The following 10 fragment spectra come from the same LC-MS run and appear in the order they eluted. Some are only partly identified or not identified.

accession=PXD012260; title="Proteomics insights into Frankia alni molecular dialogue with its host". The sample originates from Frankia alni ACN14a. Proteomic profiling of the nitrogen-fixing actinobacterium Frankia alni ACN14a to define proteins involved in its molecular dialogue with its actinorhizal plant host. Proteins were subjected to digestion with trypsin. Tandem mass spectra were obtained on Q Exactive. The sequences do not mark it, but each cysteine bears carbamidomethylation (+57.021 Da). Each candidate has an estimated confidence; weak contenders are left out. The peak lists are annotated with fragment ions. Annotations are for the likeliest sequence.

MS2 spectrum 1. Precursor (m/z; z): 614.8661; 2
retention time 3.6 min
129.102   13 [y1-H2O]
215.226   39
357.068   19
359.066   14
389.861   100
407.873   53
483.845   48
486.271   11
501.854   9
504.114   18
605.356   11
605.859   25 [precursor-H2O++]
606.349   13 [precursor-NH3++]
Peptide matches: {"KVQSGIVDAALK": "55%"}

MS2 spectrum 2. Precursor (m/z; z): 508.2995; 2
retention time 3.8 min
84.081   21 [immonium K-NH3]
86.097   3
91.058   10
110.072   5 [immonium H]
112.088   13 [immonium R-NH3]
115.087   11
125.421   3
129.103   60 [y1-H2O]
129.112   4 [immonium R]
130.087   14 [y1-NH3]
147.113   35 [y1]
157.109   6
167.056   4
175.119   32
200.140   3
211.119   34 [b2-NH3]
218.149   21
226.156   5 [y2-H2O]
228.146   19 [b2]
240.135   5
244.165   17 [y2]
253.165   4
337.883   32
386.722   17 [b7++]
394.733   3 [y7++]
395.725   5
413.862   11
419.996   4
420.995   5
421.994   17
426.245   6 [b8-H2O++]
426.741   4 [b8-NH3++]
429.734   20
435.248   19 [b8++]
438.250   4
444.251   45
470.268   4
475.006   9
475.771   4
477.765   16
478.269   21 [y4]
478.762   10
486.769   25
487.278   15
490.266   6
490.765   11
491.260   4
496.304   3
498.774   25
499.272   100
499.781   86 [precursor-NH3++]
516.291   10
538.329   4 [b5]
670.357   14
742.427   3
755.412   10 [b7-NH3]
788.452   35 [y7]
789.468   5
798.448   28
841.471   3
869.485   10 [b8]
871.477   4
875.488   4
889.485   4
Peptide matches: {"ARPGRPHPK": "40%"}

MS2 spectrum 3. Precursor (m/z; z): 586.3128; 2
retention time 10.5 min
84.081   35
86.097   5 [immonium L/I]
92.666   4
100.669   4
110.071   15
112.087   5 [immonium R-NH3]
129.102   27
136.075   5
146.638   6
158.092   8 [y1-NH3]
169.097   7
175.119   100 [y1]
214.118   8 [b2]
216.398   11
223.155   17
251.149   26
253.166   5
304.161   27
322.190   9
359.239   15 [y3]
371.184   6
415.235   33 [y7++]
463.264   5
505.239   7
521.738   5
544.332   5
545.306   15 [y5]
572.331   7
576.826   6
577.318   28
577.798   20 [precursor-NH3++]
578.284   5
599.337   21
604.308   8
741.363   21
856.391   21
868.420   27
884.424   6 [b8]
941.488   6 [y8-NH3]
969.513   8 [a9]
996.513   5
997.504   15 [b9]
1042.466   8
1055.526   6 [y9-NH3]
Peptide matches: {"VNEQRGEALR": "90%"}
Precursor mass error: +0.4 ppm
Probable co-eluting peptide: KWDHVSQDR, 2+, precursor 585.79. Ions: y4 = 505.239, y5 = 604.308, y6 = 741.363, y7 = 856.391, y8 = 1042.466

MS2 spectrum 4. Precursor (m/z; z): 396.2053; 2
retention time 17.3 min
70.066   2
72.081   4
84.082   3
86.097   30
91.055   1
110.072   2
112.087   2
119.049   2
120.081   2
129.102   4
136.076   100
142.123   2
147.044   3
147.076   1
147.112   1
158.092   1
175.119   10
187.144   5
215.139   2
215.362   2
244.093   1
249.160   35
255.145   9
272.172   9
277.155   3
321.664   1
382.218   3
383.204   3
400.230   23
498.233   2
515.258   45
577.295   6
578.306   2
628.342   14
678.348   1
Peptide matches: unassigned

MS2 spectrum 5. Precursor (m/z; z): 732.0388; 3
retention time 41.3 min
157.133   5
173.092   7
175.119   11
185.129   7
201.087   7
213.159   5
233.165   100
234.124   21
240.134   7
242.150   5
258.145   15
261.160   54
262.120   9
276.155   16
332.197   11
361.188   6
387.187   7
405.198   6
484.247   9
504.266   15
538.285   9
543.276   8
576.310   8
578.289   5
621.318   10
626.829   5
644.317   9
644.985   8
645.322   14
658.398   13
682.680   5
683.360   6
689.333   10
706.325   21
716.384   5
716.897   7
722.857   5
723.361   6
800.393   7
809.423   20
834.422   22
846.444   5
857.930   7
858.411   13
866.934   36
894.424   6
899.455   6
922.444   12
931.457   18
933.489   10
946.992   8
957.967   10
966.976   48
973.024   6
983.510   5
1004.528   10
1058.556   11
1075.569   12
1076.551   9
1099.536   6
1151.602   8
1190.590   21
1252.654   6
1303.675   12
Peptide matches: unidentified
Several fragments fit a peptide of similar m/z: FLAENGEKIDAAVKSDVEEK, 3+, precursor 731.37. Ions: b2 = 261.160, y2 = 276.155, b3 = 332.197, y3 = 405.198, y4 = 504.266, y6 = 706.325, y7 = 834.422, y8 = 933.489, y9 = 1004.528, y10 = 1075.569, y11 = 1190.590, y12 = 1303.675

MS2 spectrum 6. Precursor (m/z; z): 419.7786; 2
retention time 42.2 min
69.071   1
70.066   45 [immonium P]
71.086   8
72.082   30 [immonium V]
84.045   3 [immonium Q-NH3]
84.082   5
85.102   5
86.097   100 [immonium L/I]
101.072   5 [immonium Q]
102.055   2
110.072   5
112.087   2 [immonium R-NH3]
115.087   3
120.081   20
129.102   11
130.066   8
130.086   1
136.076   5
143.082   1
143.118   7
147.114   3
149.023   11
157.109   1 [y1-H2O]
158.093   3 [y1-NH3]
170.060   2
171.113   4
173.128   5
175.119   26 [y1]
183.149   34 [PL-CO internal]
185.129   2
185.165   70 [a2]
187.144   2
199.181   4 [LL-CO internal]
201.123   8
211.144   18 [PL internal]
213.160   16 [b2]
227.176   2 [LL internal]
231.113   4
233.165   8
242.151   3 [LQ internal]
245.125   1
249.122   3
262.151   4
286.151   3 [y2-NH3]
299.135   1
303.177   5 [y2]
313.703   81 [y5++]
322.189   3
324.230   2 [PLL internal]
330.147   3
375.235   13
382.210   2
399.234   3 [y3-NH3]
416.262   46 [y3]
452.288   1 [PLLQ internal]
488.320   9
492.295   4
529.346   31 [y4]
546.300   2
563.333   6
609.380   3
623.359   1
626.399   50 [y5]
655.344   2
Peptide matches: {"LVPLLQR": "90%"}
Precursor mass error: -1.2 ppm

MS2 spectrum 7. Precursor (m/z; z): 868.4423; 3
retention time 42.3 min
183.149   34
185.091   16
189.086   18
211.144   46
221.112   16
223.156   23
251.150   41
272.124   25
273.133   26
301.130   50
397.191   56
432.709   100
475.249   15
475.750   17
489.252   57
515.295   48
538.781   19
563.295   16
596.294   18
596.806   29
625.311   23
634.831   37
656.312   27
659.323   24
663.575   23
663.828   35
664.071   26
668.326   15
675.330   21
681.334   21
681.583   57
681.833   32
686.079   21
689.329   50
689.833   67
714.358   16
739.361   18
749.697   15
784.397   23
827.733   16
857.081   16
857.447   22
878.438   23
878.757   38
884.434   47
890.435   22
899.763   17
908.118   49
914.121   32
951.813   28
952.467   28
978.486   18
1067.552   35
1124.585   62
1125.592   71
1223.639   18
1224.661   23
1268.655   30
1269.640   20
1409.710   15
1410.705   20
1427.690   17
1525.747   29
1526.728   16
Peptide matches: no peptide assigned

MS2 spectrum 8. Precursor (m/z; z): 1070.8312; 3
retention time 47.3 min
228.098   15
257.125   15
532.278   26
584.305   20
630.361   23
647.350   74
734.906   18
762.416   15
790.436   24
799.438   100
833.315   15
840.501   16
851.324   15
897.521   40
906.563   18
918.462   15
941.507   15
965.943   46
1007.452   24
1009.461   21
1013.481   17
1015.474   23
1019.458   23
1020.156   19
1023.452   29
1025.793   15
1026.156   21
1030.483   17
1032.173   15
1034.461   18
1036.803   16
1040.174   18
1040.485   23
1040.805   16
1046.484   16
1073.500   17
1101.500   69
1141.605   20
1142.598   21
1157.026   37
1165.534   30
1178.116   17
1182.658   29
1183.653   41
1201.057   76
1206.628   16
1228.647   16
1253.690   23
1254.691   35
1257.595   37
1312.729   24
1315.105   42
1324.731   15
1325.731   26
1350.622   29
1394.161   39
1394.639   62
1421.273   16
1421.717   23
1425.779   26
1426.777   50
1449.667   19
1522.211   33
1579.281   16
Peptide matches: unassigned

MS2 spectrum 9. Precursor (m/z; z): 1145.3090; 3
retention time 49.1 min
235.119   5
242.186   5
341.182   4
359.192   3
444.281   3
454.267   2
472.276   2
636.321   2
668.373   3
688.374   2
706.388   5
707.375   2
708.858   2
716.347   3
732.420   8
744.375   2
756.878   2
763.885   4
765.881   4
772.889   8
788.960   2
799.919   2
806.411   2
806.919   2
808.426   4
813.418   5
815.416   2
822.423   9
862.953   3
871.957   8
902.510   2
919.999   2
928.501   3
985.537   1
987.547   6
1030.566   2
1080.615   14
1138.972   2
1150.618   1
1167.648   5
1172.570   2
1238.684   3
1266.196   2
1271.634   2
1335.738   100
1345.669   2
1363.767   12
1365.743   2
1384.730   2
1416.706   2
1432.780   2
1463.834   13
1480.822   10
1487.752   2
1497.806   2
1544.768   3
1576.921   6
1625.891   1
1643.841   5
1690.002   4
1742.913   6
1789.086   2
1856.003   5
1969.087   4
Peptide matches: none found
Several fragments fit a peptide of similar m/z: IGSTIPHPVQGEEAAGVVLLKPASPGTGVIAGGPVR, 3+, precursor 1144.64. Ions: b4 = 359.192, b5 = 472.276, b7 = 706.388, b9 = 902.510, b10 = 1030.566, y12 = 1080.615, y13 = 1167.648, y14 = 1238.684, y15 = 1335.738, b13 = 1345.669, b14 = 1416.706, y16 = 1463.834, b15 = 1487.752, b16 = 1544.768, y17 = 1576.921, b17 = 1643.841, y18 = 1690.002, b18 = 1742.913, b20 = 1969.087

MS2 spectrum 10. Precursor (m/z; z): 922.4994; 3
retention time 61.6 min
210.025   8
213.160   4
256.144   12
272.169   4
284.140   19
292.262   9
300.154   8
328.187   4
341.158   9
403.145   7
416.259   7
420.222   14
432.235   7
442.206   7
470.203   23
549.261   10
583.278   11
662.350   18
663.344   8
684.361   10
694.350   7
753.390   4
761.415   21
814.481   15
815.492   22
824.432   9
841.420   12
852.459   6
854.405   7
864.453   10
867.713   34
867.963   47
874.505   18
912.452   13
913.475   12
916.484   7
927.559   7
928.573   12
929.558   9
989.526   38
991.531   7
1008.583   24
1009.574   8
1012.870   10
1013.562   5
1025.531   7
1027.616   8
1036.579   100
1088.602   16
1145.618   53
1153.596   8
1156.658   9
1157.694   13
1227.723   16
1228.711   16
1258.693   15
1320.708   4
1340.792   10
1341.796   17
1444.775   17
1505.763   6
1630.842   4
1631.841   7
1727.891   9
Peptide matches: unidentified
Several fragments fit a peptide of similar m/z: VLAERDPAALPWGELGVDIVIESTGR, 3+, precursor 921.83. Ions: b2 = 213.160, y4 = 420.222, y5 = 549.261, y6 = 662.350, y7 = 761.415, b8 = 852.459, y8 = 874.505, y9 = 989.526, b10 = 1036.579, y11 = 1145.618, y12 = 1258.693, y15 = 1630.842, y16 = 1727.891